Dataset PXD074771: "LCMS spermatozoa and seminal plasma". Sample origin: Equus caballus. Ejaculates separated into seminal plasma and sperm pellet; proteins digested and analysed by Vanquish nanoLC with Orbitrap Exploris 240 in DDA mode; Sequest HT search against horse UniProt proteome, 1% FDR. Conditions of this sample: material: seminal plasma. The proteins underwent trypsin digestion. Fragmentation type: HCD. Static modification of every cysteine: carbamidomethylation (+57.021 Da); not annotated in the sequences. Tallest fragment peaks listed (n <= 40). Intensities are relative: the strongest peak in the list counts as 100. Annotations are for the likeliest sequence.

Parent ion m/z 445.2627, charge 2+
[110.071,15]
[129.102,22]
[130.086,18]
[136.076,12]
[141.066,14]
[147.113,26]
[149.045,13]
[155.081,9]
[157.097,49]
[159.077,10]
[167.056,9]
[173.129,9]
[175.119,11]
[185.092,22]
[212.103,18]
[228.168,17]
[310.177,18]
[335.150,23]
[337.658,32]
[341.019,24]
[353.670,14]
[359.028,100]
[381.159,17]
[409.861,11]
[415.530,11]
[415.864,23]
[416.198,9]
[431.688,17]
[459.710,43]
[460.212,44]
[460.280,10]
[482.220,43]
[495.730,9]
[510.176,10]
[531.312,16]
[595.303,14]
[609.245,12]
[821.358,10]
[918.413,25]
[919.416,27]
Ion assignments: 147.113 y1 +K, 460.280 y4 +AIE, 531.312 y5 +A, 228.168 b2 +KV, 129.102 y1-H2O, 130.086 y1-NH3
Best hit: KVMAAIEK (80%); else KVMVSPTK (10%)